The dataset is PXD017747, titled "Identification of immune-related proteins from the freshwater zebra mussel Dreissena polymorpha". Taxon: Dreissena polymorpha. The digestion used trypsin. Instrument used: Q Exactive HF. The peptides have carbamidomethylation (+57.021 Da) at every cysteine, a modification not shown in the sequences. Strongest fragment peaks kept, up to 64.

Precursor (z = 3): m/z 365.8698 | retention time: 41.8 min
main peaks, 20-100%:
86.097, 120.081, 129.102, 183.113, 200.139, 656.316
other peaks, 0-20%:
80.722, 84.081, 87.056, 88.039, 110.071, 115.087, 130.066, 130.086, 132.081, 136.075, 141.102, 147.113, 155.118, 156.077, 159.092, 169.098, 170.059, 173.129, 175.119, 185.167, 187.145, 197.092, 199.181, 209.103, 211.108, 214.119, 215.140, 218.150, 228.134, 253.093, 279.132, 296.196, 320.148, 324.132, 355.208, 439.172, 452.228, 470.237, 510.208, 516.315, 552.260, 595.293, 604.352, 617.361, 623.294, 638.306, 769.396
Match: VNIIWDHAK (0.99)
Elemental formula: C51H78N14O13 | Precursor error: +0.3 ppm | Matched intensity: 72% | Bonds covered: 7 of 8 | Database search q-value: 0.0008 | Protein: RRM domain-containing protein (DPMN_147545, A0A9D4IZE8) | Residues: 318-326 | Taxon: Dreissena polymorpha | Measured neutral mass: 1094.588 Da
Marked peaks: 147.113 (y1), 218.150 (y2), 355.208 (y3), 470.237 (y4), 656.316 (y5), 769.396 (y6), 214.119 (b2), 129.102 (y1-H2O), 130.086 (y1-NH3), 200.139 (y2-H2O), 452.228 (y4-H2O), 638.306 (y5-H2O), 320.148 (y5-NH3 2+), 197.092 (b2-NH3), 209.103 (internal HA), 228.134 (internal NI), 253.093 (internal DH), 324.132 (internal DHA), 439.172 (internal WDH), 510.208 (internal WDHA), 552.260 (internal IWDH), 84.081 (Imm-K-NH3), 86.097 (Imm-L/I), 87.056 (Imm-N), 88.039 (Imm-D), 110.071 (Imm-H), 159.092 (Imm-W)